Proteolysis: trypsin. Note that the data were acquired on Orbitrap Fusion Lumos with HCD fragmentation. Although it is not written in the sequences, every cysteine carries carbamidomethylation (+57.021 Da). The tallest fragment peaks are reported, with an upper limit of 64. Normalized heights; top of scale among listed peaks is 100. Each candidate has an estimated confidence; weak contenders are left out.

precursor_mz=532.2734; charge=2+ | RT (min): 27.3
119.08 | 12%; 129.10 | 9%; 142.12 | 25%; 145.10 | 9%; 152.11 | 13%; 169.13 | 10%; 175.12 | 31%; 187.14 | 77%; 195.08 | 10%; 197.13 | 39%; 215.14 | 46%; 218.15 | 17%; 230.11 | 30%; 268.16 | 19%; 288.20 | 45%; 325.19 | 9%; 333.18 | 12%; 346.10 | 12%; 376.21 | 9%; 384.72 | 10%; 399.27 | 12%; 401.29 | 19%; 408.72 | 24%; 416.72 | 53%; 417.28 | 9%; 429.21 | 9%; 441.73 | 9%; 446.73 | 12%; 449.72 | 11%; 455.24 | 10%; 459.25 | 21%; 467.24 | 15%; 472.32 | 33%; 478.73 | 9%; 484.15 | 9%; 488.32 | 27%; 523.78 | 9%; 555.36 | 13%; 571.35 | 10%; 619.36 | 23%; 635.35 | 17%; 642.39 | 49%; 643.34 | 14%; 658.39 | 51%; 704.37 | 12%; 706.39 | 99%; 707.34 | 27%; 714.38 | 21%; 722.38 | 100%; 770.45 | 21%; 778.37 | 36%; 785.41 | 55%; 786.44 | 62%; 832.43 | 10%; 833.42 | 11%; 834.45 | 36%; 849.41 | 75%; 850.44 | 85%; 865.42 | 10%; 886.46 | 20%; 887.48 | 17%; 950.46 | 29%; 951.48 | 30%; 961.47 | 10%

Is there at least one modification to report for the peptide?
Yes. Modification(s): oxidation on M6.

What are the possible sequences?
LTAANM[Oxidation]LDAK
Probability: 0.99

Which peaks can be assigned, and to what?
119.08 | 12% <none>; 129.10 | 9% <y1-H2O>; 142.12 | 25% <none>; 145.10 | 9% <none>; 152.11 | 13% <none>; 169.13 | 10% <none>; 175.12 | 31% <none>; 187.14 | 77% <a2>; 195.08 | 10% <none>; 197.13 | 39% <b2-H2O>; 215.14 | 46% <b2>; 218.15 | 17% <y2>; 230.11 | 30% <none>; 268.16 | 19% <b3-H2O>; 288.20 | 45% <none>; 325.19 | 9% <none>; 333.18 | 12% <y3>; 346.10 | 12% <none>; 376.21 | 9% <none>; 384.72 | 10% <none>; 399.27 | 12% <none>; 401.29 | 19% <none>; 408.72 | 24% <none>; 416.72 | 53% <none>; 417.28 | 9% <none>; 429.21 | 9% <none>; 441.73 | 9% <none>; 446.73 | 12% <none>; 449.72 | 11% <none>; 455.24 | 10% <none>; 459.25 | 21% <none>; 467.24 | 15% <none>; 472.32 | 33% <none>; 478.73 | 9% <none>; 484.15 | 9% <none>; 488.32 | 27% <none>; 523.78 | 9% <none>; 555.36 | 13% <none>; 571.35 | 10% <none>; 619.36 | 23% <none>; 635.35 | 17% <none>; 642.39 | 49% <none>; 643.34 | 14% <y6-CH4SO>; 658.39 | 51% <none>; 704.37 | 12% <none>; 706.39 | 99% <none>; 707.34 | 27% <y6>; 714.38 | 21% <y7-CH4SO>; 722.38 | 100% <none>; 770.45 | 21% <none>; 778.37 | 36% <y7>; 785.41 | 55% <y8-CH4SO>; 786.44 | 62% <none>; 832.43 | 10% <none>; 833.42 | 11% <none>; 834.45 | 36% <none>; 849.41 | 75% <y8>; 850.44 | 85% <none>; 865.42 | 10% <none>; 886.46 | 20% <y9-CH4SO>; 887.48 | 17% <none>; 950.46 | 29% <y9>; 951.48 | 30% <none>; 961.47 | 10% <none>

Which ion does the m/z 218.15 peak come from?
The peak at m/z 218.15 comes from y2, that is, the last 2 residues (AK), charge 1+.